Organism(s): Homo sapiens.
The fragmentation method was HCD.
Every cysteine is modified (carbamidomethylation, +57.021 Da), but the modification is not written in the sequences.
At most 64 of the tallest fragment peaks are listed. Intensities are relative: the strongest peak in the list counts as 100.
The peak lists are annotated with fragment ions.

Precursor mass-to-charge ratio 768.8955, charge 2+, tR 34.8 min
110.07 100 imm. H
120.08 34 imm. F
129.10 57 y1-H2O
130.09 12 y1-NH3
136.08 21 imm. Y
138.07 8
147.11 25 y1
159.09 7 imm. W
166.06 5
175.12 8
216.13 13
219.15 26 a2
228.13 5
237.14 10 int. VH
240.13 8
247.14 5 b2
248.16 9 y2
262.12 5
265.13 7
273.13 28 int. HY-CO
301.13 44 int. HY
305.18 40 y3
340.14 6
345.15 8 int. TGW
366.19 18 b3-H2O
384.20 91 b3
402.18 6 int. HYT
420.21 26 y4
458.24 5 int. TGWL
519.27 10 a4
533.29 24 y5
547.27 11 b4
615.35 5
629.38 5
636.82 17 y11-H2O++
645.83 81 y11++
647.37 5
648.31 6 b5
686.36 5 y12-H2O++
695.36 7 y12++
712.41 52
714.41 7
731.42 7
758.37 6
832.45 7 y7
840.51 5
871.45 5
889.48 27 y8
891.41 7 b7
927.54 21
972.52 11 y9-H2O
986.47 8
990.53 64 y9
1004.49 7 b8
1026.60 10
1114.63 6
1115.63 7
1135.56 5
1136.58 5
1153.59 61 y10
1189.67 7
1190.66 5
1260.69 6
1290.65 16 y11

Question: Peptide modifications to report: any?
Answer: None to report.

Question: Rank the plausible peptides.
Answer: FVHYTGWLLDGTK (99%)
Another precursor seems to contribute: KEVFNILQAAYVSKPGAQLAR (3+, m/z 768.43): y1 175.12, y7 712.41, y8 840.51, y9 927.54, y10 1026.60, y11 1189.67